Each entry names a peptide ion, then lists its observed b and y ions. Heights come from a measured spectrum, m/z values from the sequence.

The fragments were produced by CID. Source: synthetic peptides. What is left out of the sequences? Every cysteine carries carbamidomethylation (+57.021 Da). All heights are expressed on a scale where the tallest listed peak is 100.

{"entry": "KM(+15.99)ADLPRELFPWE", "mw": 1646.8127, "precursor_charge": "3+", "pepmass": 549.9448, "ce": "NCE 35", "ions": [[334.140, 5, "y2+"], [414.723, 1, "b7++"], [431.193, 49, "y3+"], [462.202, 2, "b4+"], [535.787, 16, "b9++"], [578.261, 8, "y4+"], [609.321, 100, "b10++"], [657.847, 15, "b11++"], [686.848, 1, "y11++"], [750.887, 98, "b12++"]]}

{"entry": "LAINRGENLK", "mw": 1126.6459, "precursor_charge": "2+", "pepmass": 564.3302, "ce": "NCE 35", "ions": [[185.128, 9, "b2+"], [260.197, 16, "y2+"], [284.682, 5, "b5++"], [298.213, 2, "b3+"], [358.706, 2, "y6++"], [374.240, 35, "y3+"], [377.714, 4, "b7++"], [412.255, 6, "b4+"], [415.728, 9, "y7++"], [434.735, 22, "b8++"], [472.270, 81, "y8++"], [491.277, 14, "b9++"], [503.282, 2, "y4+"], [507.788, 65, "y9++"], [568.357, 4, "b5+"], [625.378, 7, "b6+"], [716.405, 8, "y6+"], [754.421, 67, "b7+"], [830.448, 27, "y7+"], [868.464, 79, "b8+"], [943.532, 24, "y8+"], [981.548, 100, "b9+"], [1014.569, 4, "y9+"]]}

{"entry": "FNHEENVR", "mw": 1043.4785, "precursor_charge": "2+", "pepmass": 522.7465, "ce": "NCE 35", "ions": [[175.119, 3, "y1+"], [262.119, 6, "b2+"], [274.187, 1, "y2+"], [388.230, 4, "y3+"], [392.191, 100, "y6++"], [399.178, 11, "b3+"], [449.212, 14, "y7++"], [517.273, 15, "y4+"], [646.315, 30, "y5+"], [657.263, 3, "b5+"], [783.374, 27, "y6+"], [870.374, 5, "b7+"]]}

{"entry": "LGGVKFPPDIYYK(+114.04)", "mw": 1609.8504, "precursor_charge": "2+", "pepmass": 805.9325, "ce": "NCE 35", "ions": [[261.156, 28, "y1+"], [327.203, 15, "b4+"], [350.213, 3, "b7++"], [398.739, 6, "b8++"], [424.219, 57, "y2+"], [455.298, 9, "b5+"], [456.253, 9, "b9++"], [456.727, 5, "y6++"], [505.253, 4, "y7++"], [512.795, 6, "b10++"], [578.787, 4, "y8++"], [587.282, 41, "y3+"], [594.327, 7, "b11++"], [602.366, 49, "b6+"], [642.835, 12, "y9++"], [675.858, 17, "b12++"], [692.369, 38, "y10++"], [699.419, 22, "b7+"], [700.366, 48, "y4+"], [720.880, 21, "y11++"], [749.390, 100, "y12++"], [815.393, 3, "y5+"], [911.499, 53, "b9+"], [912.446, 35, "y6+"], [1009.499, 70, "y7+"], [1024.583, 43, "b10+"], [1156.567, 29, "y8+"], [1187.646, 54, "b11+"], [1284.662, 13, "y9+"], [1350.709, 51, "b12+"]]}

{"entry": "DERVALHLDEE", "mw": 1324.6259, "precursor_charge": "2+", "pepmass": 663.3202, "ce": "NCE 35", "ions": [[245.077, 5, "b2+"], [277.103, 4, "y2+"], [392.130, 5, "y3+"], [401.178, 5, "b3+"], [411.217, 35, "b7++"], [467.759, 48, "b8++"], [500.246, 5, "b4+"], [505.214, 12, "y4+"], [525.272, 96, "b9++"], [541.285, 11, "y9++"], [571.283, 15, "b5+"], [589.794, 97, "b10++"], [605.807, 100, "y10++"], [642.273, 43, "y5+"], [684.367, 50, "b6+"], [755.357, 11, "y6+"], [821.426, 51, "b7+"], [826.394, 5, "y7+"], [925.463, 4, "y8+"], [934.510, 29, "b8+"], [1049.537, 10, "b9+"]]}

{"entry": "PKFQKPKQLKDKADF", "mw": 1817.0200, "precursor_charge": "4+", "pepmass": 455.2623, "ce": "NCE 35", "ions": [[166.086, 7, "y1+"], [226.155, 7, "b2+"], [240.626, 1, "y4++"], [281.113, 2, "y2+"], [315.192, 5, "b5++"], [373.223, 3, "b3+"], [397.224, 8, "y10+++"], [408.592, 8, "b10+++"], [418.729, 24, "y7++"], [427.766, 3, "b7++"], [439.922, 7, "y11+++"], [446.935, 6, "b11+++"], [480.245, 2, "y4+"], [482.759, 4, "y8++"], [489.633, 3, "b12+++"], [491.795, 1, "b8++"], [501.282, 2, "b4+"], [513.312, 11, "b13+++"], [531.631, 100, "y13+++"], [548.337, 5, "b9++"], [551.654, 66, "b14+++"], [574.330, 39, "y14+++"], [595.272, 43, "y5+"], [612.385, 2, "b10++"], [629.377, 3, "b5+"], [659.380, 8, "y11++"], [723.367, 10, "y6+"], [796.943, 4, "y13++"]]}

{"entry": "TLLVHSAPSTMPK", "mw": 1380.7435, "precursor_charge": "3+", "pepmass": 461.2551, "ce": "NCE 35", "ions": [[188.107, 2, "y3++"], [215.139, 18, "b2+"], [328.223, 2, "b3+"], [330.673, 11, "y6++"], [361.713, 7, "b7++"], [478.237, 5, "y9++"], [527.771, 10, "y10++"], [563.286, 2, "y5+"], [584.313, 100, "y11++"], [640.855, 7, "y12++"], [660.339, 11, "y6+"], [722.420, 3, "b7+"], [818.408, 2, "y8+"]]}

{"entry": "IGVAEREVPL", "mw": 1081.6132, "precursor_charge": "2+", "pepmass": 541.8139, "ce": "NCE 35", "ions": [[229.155, 48, "y2+"], [427.740, 4, "b8++"], [457.266, 2, "y4+"], [470.261, 1, "b5+"], [476.267, 5, "b9++"], [485.272, 2, "y9++"], [613.367, 2, "y5+"], [742.409, 3, "y6+"], [755.405, 4, "b7+"], [813.446, 4, "y7+"], [854.473, 100, "b8+"], [969.536, 1, "y9+"]]}

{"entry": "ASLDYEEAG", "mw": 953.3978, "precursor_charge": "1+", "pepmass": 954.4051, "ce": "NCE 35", "ions": [[387.187, 2, "b4+"], [405.162, 2, "y4+"], [550.251, 7, "b5+"], [568.225, 3, "y5+"], [679.293, 21, "b6+"], [683.252, 2, "y6+"], [796.336, 5, "y7+"], [808.336, 47, "b7+"], [879.373, 100, "b8+"]]}

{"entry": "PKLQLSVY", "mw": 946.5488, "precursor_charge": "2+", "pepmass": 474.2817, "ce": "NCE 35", "ions": [[182.081, 62, "y1+"], [226.155, 12, "b2+"], [281.150, 37, "y2+"], [334.211, 2, "b6++"], [339.239, 9, "b3+"], [368.182, 11, "y3+"], [383.745, 38, "b7++"], [425.755, 2, "y7++"], [467.298, 15, "b4+"], [481.266, 8, "y4+"], [580.382, 41, "b5+"], [609.324, 6, "y5+"], [667.414, 40, "b6+"], [722.408, 10, "y6+"], [766.482, 100, "b7+"], [850.503, 3, "y7+"]]}

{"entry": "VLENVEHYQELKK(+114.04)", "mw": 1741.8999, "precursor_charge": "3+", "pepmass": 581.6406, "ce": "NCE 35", "ions": [[213.160, 5, "b2+"], [261.156, 1, "y1+"], [502.335, 2, "y3+"], [530.283, 2, "y7++"], [555.314, 2, "b5+"], [556.772, 2, "b9++"], [594.804, 5, "y8++"], [621.293, 1, "b10++"], [631.377, 2, "y4+"], [644.338, 3, "y9++"], [701.360, 10, "y10++"], [765.881, 100, "y11++"], [822.423, 7, "y12++"]]}